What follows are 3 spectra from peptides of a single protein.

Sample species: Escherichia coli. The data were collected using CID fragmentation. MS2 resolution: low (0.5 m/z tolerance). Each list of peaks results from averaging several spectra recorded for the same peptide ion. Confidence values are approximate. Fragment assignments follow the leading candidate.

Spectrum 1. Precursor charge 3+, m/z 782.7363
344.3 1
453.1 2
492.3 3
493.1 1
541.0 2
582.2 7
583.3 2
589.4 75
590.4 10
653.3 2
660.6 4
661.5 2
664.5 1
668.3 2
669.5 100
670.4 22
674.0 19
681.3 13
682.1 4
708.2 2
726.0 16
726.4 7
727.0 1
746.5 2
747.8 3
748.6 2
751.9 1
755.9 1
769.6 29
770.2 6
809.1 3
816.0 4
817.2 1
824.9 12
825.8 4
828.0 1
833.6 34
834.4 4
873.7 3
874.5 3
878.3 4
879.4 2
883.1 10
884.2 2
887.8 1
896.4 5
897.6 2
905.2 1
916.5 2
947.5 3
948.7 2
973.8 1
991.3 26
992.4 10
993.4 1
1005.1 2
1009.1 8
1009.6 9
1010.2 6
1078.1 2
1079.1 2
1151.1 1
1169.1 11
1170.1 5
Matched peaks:
mz,ion
492.3,y8²⁺
582.2,b5
583.3,b5 M+1
589.4,y10²⁺
669.5,y11²⁺
681.3,b6
708.2,y18³⁺
726.0,y12²⁺
769.6,y13²⁺
824.9,y14-NH3²⁺ or y14-H2O²⁺
833.6,y14²⁺
878.3,b8-H2O
879.4,b8-H2O M+1
883.1,y15²⁺
896.4,b8
897.6,b8 M+1
947.5,y16²⁺
991.3,b9-H2O
992.4,b9-H2O M+1
1005.1,y17²⁺
1009.6,b9
Proposed sequence: Q(pyro)LLDEVQSIC(cam)PPHVTIMQVR (0.99)

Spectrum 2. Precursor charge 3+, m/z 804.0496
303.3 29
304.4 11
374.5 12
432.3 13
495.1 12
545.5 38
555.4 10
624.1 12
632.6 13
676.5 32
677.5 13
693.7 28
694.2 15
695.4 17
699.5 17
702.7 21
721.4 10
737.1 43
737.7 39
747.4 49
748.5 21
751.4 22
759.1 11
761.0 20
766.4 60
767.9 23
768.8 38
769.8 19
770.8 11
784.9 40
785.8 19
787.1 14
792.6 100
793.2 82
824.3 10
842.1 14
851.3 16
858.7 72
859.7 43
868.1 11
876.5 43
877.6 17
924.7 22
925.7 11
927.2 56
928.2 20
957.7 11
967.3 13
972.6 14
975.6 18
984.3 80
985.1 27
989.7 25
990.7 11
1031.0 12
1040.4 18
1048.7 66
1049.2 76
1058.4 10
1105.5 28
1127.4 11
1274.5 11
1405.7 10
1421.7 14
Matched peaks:
mz,ion
303.3,y2
374.5,y6²⁺
432.3,y3
545.5,y4
676.5,y5
677.5,y5 M+1
695.4,b6
737.1,y18³⁺
747.4,y6
748.5,y6 M+1
759.1,b13-H2O²⁺
766.4,y19³⁺
767.9,b13²⁺
784.9,y13²⁺
858.7,y14²⁺
868.1,b15²⁺
876.5,y7
877.6,y7 M+1
924.7,b16-H2O²⁺
927.2,y15²⁺
972.6,y8-NH3
984.3,y16²⁺
989.7,y8
990.7,y8 M+1
1048.7,y17²⁺
1058.4,b9
1105.5,y18²⁺
1421.7,b12
Proposed sequence: NSIENHFDTSFELEAMLEKR (0.99)

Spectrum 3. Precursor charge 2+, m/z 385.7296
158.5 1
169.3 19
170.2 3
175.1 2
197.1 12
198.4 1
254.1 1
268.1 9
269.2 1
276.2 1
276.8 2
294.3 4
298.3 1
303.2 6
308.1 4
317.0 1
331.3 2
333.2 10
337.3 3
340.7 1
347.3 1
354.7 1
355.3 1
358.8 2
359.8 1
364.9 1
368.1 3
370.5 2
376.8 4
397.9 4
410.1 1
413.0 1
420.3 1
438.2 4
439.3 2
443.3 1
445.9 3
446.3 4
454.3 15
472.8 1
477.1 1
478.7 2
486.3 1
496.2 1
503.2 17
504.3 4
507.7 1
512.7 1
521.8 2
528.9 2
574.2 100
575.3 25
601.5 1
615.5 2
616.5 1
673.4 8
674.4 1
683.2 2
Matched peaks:
mz,ion
169.3,a2
197.1,b2
268.1,b3
333.2,y3
337.3,y7²⁺
376.8,precursor-H2O²⁺
438.2,b5
446.3,y4
503.2,y5
504.3,y5 M+1
574.2,y6
575.3,y6 M+1
673.4,y7
674.4,y7 M+1
Proposed sequence: PVAGLGTR (0.99)

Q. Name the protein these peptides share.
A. UTP--glucose-1-phosphate uridylyltransferase (galU, P0AEP3).

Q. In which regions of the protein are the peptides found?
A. PVAGLGTR (14-21), NSIENHFDTSFELEAMLEKR (66-85), QLLDEVQSICPPHVTIMQVR (89-108).

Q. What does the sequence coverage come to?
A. The peptides include 48 of the 302 residues of the protein (16%).